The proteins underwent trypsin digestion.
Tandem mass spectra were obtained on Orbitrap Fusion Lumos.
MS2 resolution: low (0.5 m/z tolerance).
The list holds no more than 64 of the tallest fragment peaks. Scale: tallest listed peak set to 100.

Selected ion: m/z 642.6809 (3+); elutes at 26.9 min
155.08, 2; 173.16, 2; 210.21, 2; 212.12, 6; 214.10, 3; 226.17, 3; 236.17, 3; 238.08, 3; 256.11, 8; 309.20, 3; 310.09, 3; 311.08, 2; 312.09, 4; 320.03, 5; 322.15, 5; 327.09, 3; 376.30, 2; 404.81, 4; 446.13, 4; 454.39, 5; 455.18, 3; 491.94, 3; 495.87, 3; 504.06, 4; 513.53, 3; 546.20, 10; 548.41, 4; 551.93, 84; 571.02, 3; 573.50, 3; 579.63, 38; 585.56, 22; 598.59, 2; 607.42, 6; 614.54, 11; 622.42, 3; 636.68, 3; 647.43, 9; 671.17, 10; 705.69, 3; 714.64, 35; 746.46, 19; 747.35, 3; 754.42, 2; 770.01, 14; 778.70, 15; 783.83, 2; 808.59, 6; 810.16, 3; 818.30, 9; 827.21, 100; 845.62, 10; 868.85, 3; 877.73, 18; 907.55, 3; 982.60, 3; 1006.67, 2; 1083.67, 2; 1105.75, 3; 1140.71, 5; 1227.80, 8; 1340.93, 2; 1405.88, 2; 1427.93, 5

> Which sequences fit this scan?
1. ATTPQSLSGTHVVVTAGATK - 0.99

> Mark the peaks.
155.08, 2 [b2-H2O]; 173.16, 2 [b2]; 210.21, 2 [unknown]; 212.12, 6 [unknown]; 214.10, 3 [unknown]; 226.17, 3 [unknown]; 236.17, 3 [unknown]; 238.08, 3 [unknown]; 256.11, 8 [b3-H2O]; 309.20, 3 [unknown]; 310.09, 3 [unknown]; 311.08, 2 [unknown]; 312.09, 4 [unknown]; 320.03, 5 [unknown]; 322.15, 5 [unknown]; 327.09, 3 [unknown]; 376.30, 2 [y4]; 404.81, 4 [unknown]; 446.13, 4 [unknown]; 454.39, 5 [unknown]; 455.18, 3 [unknown]; 491.94, 3 [y10^2+]; 495.87, 3 [unknown]; 504.06, 4 [unknown]; 513.53, 3 [unknown]; 546.20, 10 [unknown]; 548.41, 4 [y6]; 551.93, 84 [y17^3+]; 571.02, 3 [y12^2+]; 573.50, 3 [unknown]; 579.63, 38 [y18-H2O^3+]; 585.56, 22 [y18^3+]; 598.59, 2 [unknown]; 607.42, 6 [unknown]; 614.54, 11 [y13^2+]; 622.42, 3 [unknown]; 636.68, 3 [unknown]; 647.43, 9 [y7]; 671.17, 10 [y14^2+]; 705.69, 3 [unknown]; 714.64, 35 [y15^2+]; 746.46, 19 [y8]; 747.35, 3 [y8 13C]; 754.42, 2 [unknown]; 770.01, 14 [unknown]; 778.70, 15 [y16^2+]; 783.83, 2 [unknown]; 808.59, 6 [unknown]; 810.16, 3 [unknown]; 818.30, 9 [y17-H2O^2+]; 827.21, 100 [y17^2+]; 845.62, 10 [y9]; 868.85, 3 [unknown]; 877.73, 18 [y18^2+]; 907.55, 3 [unknown]; 982.60, 3 [y10]; 1006.67, 2 [unknown]; 1083.67, 2 [y11]; 1105.75, 3 [unknown]; 1140.71, 5 [y12]; 1227.80, 8 [y13]; 1340.93, 2 [y14]; 1405.88, 2 [unknown]; 1427.93, 5 [y15]